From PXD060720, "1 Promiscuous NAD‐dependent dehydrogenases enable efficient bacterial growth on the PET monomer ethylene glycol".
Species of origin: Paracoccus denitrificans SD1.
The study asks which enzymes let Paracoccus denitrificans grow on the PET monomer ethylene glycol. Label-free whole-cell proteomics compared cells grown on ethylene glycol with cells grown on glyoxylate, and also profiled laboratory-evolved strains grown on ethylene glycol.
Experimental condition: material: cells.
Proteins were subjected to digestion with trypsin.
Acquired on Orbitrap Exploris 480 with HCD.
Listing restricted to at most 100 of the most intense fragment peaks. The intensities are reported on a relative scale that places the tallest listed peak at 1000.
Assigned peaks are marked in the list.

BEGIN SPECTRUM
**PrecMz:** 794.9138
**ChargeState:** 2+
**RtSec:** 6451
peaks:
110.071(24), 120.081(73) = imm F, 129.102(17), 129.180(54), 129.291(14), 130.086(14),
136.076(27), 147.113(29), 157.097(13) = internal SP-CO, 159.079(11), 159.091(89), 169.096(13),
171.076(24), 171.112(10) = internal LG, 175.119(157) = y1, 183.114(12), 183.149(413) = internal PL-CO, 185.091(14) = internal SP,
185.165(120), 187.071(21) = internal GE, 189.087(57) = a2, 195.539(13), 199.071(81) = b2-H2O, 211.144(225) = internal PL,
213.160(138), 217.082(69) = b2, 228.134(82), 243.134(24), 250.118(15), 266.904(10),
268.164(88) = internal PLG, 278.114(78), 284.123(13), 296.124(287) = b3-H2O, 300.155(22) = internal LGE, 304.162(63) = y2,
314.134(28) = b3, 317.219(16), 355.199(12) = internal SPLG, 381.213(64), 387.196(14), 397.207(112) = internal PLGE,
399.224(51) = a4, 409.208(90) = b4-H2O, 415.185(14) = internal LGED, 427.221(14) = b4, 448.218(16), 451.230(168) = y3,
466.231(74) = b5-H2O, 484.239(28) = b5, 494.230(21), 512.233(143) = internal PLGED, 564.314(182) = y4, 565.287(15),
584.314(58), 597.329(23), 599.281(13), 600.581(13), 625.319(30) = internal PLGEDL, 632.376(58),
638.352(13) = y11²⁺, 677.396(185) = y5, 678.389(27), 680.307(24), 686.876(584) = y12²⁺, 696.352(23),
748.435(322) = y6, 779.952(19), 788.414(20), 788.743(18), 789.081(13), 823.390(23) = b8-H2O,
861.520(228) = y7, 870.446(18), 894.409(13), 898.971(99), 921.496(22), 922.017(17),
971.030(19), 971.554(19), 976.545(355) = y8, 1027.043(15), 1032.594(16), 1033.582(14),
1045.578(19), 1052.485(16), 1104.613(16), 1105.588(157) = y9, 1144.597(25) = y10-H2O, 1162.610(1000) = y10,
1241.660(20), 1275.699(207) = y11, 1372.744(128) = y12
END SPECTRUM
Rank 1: ESPLGEDLALLFER
Probability: 0.99
Mods: none
Theoretical neutral mass: 1587.8144 Da
Bonds covered: 12 of 13
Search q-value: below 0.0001
Protein: GCN5-related N-acetyltransferase (Pden_1796, A1B2Z9)
Species: Paracoccus denitrificans
Measured neutral mass: 1587.813 Da